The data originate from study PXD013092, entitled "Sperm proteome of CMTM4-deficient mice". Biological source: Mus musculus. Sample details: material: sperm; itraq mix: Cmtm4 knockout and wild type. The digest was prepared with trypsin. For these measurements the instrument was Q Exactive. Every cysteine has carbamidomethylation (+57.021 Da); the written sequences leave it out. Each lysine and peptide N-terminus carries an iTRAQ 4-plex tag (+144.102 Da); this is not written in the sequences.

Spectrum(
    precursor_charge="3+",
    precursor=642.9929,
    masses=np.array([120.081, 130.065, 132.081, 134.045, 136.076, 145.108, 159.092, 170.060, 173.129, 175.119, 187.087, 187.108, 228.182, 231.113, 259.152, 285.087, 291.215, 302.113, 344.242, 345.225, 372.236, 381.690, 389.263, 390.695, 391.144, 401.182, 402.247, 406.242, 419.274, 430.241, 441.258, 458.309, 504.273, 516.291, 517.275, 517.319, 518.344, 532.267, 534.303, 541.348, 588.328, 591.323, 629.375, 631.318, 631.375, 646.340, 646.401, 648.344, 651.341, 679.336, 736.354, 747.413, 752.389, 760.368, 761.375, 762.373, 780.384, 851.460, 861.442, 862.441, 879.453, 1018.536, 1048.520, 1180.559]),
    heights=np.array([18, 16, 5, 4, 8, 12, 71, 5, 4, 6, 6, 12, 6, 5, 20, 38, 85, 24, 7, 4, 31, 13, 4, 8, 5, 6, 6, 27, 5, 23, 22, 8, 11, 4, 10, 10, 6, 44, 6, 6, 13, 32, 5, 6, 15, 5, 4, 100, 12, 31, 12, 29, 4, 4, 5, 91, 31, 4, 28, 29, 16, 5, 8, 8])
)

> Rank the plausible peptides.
{"NICFTVWDVGGQDK": "high"}

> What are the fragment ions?
* 120.081 = imm F
* 145.108 = tag ion
* 159.092 = imm W
* 259.152 = b1
* 291.215 = y1
* 302.113 = internal-WD
* 344.242 = a2
* 372.236 = b2
* 401.182 = internal-VWD
* 406.242 = y2
* 504.273 = a3
* 516.291 = y3-H2O
* 517.275 = y3-NH3
* 532.267 = b3
* 534.303 = y3
* 591.323 = y4
* 631.318 = y5-NH3
* 648.344 = y5
* 651.341 = a4
* 679.336 = b4
* 747.413 = y6
* 752.389 = a5
* 762.373 = b5-H2O
* 780.384 = b5
* 851.460 = a6
* 861.442 = b6-H2O
* 862.441 = y7
* 879.453 = b6
* 1048.520 = y8
* 1180.559 = b8